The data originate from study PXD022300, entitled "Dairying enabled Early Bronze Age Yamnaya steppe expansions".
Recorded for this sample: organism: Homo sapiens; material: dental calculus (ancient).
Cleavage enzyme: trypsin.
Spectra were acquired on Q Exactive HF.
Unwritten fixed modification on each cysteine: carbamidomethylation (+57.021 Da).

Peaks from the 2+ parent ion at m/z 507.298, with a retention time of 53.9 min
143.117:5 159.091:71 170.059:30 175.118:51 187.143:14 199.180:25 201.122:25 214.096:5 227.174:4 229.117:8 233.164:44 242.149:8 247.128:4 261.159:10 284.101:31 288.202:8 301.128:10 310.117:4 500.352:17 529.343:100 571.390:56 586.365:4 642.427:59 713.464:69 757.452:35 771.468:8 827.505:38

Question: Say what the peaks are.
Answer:
- 175.12: y1
- 288.20: y2
- 500.35: y4
- 571.39: y5
- 642.43: y6
- 713.46: y7
- 827.51: y8
- 301.13: b2
- 284.10: b2-NH3
- 159.09: imm W

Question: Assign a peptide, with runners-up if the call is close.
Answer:
1) WNAAAIVLR	confident

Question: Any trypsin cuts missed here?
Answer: It has none.

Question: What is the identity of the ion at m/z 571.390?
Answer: Peak m/z 571.390 -> y5: the last 5 residues (AIVLR), charge 1+.

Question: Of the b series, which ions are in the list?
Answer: b2.

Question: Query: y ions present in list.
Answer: y1, y2, y4, y5, y6, y7 and y8.